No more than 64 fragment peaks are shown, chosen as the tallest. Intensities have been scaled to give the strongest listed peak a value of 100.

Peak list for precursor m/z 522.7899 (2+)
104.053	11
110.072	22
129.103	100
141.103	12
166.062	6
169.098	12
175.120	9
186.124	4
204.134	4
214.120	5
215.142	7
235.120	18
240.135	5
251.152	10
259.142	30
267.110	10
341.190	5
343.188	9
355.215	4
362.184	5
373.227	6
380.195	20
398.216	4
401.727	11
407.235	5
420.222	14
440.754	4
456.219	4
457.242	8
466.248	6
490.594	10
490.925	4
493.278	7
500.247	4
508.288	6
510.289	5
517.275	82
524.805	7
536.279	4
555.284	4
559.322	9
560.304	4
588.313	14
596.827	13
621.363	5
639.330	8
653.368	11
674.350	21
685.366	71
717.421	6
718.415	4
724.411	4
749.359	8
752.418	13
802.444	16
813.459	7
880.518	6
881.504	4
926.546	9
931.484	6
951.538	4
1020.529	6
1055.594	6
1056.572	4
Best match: IEKDAALER
ID confidence: probable, 85%
Mods: none
Molecular formula: C44H77N13O16
Calculated monoisotopic mass: 1043.5611 Da
Share of listed intensity explained: 15%
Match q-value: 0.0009
Precursor neutral mass: 1043.565 Da
Termini: one end was not made by the enzyme
Order not fixed by the main ion series: A5-E8
Fragment matches: 175.120 is y(1) | 215.142 is a(2) | 235.120 is b(4)-NH3++ | 401.727 is y(7)++ | 457.242 is y(8)-H2O++ | 466.248 is y(8)++ | 559.322 is y(5) | 674.350 is y(6) | 802.444 is y(7) | 931.484 is y(8)

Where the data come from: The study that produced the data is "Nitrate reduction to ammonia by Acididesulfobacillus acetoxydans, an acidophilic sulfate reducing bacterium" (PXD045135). The biological material was derived from Acididesulfobacillus acetoxydans. Protein cleavage by trypsin. Spectra were recorded on Orbitrap Exploris 480 using HCD fragmentation.